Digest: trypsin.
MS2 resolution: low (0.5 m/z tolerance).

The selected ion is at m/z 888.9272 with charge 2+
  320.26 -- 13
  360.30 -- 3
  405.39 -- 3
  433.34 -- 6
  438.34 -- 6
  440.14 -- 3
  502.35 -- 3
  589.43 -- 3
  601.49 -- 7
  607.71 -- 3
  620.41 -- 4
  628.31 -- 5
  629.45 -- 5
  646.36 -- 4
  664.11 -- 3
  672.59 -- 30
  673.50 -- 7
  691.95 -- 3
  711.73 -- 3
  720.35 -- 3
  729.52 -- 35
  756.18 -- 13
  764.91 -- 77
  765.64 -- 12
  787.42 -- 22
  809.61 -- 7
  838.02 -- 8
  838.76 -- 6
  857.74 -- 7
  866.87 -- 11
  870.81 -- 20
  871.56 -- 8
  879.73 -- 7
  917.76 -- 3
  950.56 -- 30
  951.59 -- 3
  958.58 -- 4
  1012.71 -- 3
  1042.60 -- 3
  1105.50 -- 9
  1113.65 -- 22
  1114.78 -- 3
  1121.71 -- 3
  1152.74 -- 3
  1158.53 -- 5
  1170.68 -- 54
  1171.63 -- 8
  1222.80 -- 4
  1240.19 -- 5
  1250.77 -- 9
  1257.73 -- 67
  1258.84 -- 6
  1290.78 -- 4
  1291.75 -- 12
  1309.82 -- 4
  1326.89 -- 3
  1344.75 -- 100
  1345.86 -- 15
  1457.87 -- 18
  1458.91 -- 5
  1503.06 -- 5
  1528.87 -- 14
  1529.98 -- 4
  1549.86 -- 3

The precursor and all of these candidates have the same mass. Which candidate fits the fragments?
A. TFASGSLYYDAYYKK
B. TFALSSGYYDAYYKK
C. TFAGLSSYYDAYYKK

B, i.e. TFALSSGYYDAYYKK.

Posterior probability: 99%
Peak identities: b3 = 320.26 | a4 = 405.39 | b4 = 433.34 | y3 = 438.34 | b5-H2O = 502.35 | b6-H2O = 589.43 | y4 = 601.49 | b7-H2O = 646.36 | y5 = 672.59 | y5+i = 673.50 | y12^2 = 729.52 | y13-H2O^2 = 756.18 | y13^2 = 764.91 | y6 = 787.42 | b8-H2O = 809.61 | y14^2 = 838.76 | y7 = 950.56 | y7+i = 951.59 | b10 = 1105.50 | y8 = 1113.65 | y8+i = 1114.78 | y9-H2O = 1152.74 | b11-H2O = 1158.53 | y9 = 1170.68 | y9+i = 1171.63 | y10 = 1257.73 | y10+i = 1258.84 | y11 = 1344.75 | y11+i = 1345.86 | y12 = 1457.87 | y12+i = 1458.91 | y13 = 1528.87 | y13+i = 1529.98